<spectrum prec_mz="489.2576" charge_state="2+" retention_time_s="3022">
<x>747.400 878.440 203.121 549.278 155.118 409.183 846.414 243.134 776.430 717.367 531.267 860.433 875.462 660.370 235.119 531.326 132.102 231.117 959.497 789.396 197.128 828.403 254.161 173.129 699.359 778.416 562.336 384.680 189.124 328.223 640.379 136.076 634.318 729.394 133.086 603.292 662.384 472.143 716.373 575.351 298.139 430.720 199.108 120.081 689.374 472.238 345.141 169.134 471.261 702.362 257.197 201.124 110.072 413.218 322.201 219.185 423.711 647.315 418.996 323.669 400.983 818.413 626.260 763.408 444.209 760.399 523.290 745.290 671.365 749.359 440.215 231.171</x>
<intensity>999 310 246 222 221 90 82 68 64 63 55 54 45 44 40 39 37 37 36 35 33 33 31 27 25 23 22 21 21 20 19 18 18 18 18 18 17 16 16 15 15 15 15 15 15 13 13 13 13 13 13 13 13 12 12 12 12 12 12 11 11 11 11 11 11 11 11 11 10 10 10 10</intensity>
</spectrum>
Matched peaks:
ion	m/z
y1	132.102
y2	189.124
a2	203.121
b2	231.117
b8++	423.711
y8-H2O++	430.720
y5	531.326
b5	603.292
y6	660.370
b6	702.362
y7-H2O	729.394
y7	747.400
b7	789.396
b8-H2O	828.403
b8	846.414
y8-H2O	860.433
y8	878.440
Candidate: VMSERVSGL
P(correct): 99%
Could also be: none in contention
Chemical formula: C40H72N12O14S
Monoisotopic mass: 976.5012 Da
Error: -0.5 ppm
Explained intensity: 56%
Cleavages seen: 8 of 8
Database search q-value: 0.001
Likely interfering peptide: TPSEPHPVL (2+), giving b2 199.108, y2 231.171, y3 328.223, y5 562.336, y7 778.416, y8 875.462

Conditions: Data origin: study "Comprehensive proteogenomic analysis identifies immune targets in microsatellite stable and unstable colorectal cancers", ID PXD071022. Sample organism: Homo sapiens. The sample: material: primary tumor tissue (colon); clinical group: colorectal adenocarcinoma; extract: HLA class I peptides (W6/32 immunoprecipitation). These peptides were analyzed without prior protease digestion. These spectra were measured on Orbitrap Ascend.